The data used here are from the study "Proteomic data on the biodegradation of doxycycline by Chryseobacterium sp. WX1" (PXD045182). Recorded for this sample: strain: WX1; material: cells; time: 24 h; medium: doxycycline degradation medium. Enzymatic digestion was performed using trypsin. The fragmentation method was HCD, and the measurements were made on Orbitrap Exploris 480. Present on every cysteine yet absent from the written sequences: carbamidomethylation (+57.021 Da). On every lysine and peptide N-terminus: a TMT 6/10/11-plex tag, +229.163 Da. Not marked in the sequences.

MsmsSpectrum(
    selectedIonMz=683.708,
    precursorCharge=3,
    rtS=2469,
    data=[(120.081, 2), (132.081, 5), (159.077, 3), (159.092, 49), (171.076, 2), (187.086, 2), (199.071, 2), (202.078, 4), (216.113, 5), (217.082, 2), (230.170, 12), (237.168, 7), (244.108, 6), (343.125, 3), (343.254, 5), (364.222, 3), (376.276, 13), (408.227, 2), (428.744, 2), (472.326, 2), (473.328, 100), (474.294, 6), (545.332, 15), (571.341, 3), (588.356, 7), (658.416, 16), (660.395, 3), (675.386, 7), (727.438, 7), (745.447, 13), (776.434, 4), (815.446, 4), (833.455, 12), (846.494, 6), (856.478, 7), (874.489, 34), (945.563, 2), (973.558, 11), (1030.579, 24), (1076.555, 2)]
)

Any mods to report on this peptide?
Negative.

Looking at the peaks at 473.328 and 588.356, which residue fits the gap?
The peaks are 115.028 apart, matching aspartate (D) with residue mass 115.027.

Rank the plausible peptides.
LMALSEVGWGTSDPK (prob. 0.99)

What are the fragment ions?
y1 (376.276), y2 (473.328), y2++ (237.168), y3 (588.356), y4 (675.386), y5 (776.434), y6 (833.455), y8 (1076.555), b1 (343.254), b2 (474.294), b3 (545.332), b4 (658.416), b5 (745.447), b6 (874.489), b7 (973.558), b8 (1030.579), y6-H2O (815.446), y6-H2O++ (408.227), b5-H2O (727.438), b6-H2O (856.478), a6 (846.494), a7 (945.563), int(GT) (159.077), int(SE-H2O) (199.071), int(GW-CO) (216.113), int(SE) (217.082), int(GW) (244.108), immonium W (159.092), cleaved tag (230.170)